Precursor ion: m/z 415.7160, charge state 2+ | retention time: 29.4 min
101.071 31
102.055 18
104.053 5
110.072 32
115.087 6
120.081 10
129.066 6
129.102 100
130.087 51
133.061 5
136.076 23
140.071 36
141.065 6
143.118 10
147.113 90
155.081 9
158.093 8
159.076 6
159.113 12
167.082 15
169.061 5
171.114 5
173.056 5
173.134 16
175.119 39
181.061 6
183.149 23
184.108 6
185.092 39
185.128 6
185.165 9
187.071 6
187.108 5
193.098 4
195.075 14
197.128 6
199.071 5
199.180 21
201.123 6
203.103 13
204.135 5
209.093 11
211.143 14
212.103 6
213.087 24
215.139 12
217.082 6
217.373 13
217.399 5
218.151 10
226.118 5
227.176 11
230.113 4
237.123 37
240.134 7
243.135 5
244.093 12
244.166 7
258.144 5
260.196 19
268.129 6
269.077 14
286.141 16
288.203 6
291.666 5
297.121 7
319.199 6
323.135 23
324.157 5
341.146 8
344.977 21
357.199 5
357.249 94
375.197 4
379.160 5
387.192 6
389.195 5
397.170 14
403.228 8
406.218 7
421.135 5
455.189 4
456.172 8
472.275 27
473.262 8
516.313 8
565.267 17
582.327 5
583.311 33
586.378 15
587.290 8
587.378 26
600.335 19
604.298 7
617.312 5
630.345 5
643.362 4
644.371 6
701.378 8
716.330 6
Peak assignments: 147.113 y1; 260.196 y2; 357.249 y3; 472.275 y4; 600.335 y5; 701.378 y6; 129.102 y1-H2O; 130.087 y1-NH3; 582.327 y5-H2O; 583.311 y5-NH3; 291.666 y5-H2O++; 213.087 b2-H2O; 341.146 b3-H2O; 456.172 b4-H2O; 102.055 a1; 203.103 a2; 101.071 immonium Q
Top hit: ETQDPLK [0.99]
Molecular formula: C35H59N9O14
Explained intensity: 39%
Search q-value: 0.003
Measured neutral mass: 829.417 Da
Order not fixed by the main ion series: none

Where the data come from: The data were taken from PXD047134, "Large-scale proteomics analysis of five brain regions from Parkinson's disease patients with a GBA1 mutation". The sample comes from Homo sapiens. Sample conditions: material: brain tissue; clinical group: idiopathic Parkinson's disease. The protease used was trypsin. The instrument was Q Exactive HF, and the fragmentation method was HCD.